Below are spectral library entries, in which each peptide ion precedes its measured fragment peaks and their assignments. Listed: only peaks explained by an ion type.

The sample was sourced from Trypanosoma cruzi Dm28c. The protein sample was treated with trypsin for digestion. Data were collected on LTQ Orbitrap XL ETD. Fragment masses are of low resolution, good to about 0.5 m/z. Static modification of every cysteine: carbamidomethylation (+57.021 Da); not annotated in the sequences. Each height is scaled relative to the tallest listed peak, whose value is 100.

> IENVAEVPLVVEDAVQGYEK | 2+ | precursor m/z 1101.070
456.4: 3% (b_4); 510.4: 3% (b_5-NH3); 527.3: 3% (b_5); 607.3: 4% (y_5-NH3); 624.4: 6% (y_5); 625.4: 3% (y_5 iso1); 639.4: 5% (b_6-NH3); 656.4: 5% (b_6);
723.5: 4% (y_6); 737.5: 2% (b_7-H2O); 738.4: 18% (b_7-NH3); 739.4: 8% (b_7-NH3 iso1); 755.4: 18% (b_7); 756.5: 8% (b_7 iso1); 794.6: 3% (y_7); 909.6: 9% (y_8);
965.5: 3% (b_9); 1038.5: 12% (y_9); 1039.5: 7% (y_9 iso1); 1064.7: 5% (b_10); 1137.5: 22% (y_10); 1138.5: 11% (y_10 iso1); 1163.7: 5% (b_11); 1236.6: 2% (y_11);
1446.7: 100% (y_13); 1447.7: 99% (y_13 iso1); 1545.9: 20% (y_14); 1546.8: 15% (y_14 iso1); 1674.8: 2% (y_15); 1705.9: 2% (b_16)
Conf.: 0.99

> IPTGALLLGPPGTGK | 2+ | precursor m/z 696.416
412.3: 7% (a_5); 440.2: 16% (b_5); 459.3: 7% (y_5); 525.3: 11% (a_6); 538.3: 12% (y_6-H2O); 553.3: 31% (b_6); 554.4: 14% (b_6 iso1); 556.3: 56% (y_6);
557.2: 12% (y_6 iso1); 613.3: 100% (y_7); 614.3: 21% (y_7 iso1); 638.4: 16% (a_7); 648.4: 9% (b_7-H2O); 666.4: 45% (b_7); 667.4: 18% (b_7 iso1); 726.4: 59% (y_8);
727.4: 18% (y_8 iso1); 751.5: 8% (a_8); 761.4: 12% (b_8-H2O); 779.5: 27% (b_8); 780.5: 8% (b_8 iso1); 818.5: 8% (b_9-H2O); 836.4: 21% (b_9); 839.5: 39% (y_9);
840.4: 17% (y_9 iso1); 952.5: 21% (y_10); 953.5: 9% (y_10 iso1); 1080.6: 9% (y_12); 1081.5: 6% (y_12 iso1); 1181.6: 12% (y_13)
Conf.: 0.99

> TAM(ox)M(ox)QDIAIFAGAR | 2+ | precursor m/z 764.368
303.2: 10% (y_3); 320.2: 5% (b_3); 374.2: 21% (y_4); 467.1: 7% (b_4); 521.3: 98% (y_5); 522.3: 26% (y_5 iso1); 595.3: 9% (b_5); 634.4: 46% (y_6);
635.4: 15% (y_6 iso1); 678.5: 100% (y_12^2); 692.3: 10% (b_6-H2O); 705.4: 82% (y_7); 706.5: 28% (y_7 iso1); 710.3: 11% (b_6); 714.1: 8% (y_13^2); 805.3: 10% (b_7-H2O);
818.5: 26% (y_8); 819.5: 9% (y_8 iso1); 823.3: 16% (b_7); 824.2: 6% (b_7 iso1); 876.3: 15% (b_8-H2O); 894.3: 18% (b_8); 933.5: 31% (y_9); 934.6: 14% (y_9 iso1);
989.5: 9% (b_9-H2O); 1007.4: 32% (b_9); 1008.5: 11% (b_9 iso1); 1061.5: 20% (y_10); 1062.5: 14% (y_10 iso1); 1207.6: 5% (b_11-H2O); 1208.6: 24% (y_11); 1209.6: 7% (y_11 iso1);
1225.5: 6% (b_11)
Conf.: 0.99

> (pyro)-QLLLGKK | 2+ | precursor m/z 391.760
129.0: 16% (y_1-H2O); 147.1: 8% (y_1); 197.1: 9% (a_2); 225.1: 4% (b_2); 275.1: 6% (y_2); 310.2: 11% (a_3); 314.2: 10% (y_3-H2O); 332.2: 100% (y_3);
338.2: 28% (b_3); 445.4: 65% (y_4); 446.3: 19% (y_4 iso1); 508.3: 3% (b_5); 558.5: 13% (y_5); 559.4: 3% (y_5 iso1); 654.4: 14% (y_6-NH3); 655.5: 4% (y_6-NH3 iso1)
Conf.: 0.99

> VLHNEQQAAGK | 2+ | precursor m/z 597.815
204.1: 4% (y_2); 275.2: 4% (y_3); 332.2: 3% (b_3-H2O); 346.2: 4% (y_4); 350.3: 7% (b_3); 474.2: 4% (y_5); 482.9: 9% (y_9-H2O^2); 491.8: 100% (y_9^2);
548.4: 14% (y_10^2); 721.4: 5% (b_6); 731.3: 10% (y_7); 845.3: 26% (y_8); 846.4: 7% (y_8 iso1); 920.4: 4% (b_8); 982.4: 6% (y_9); 991.4: 6% (b_9)
Conf.: 0.99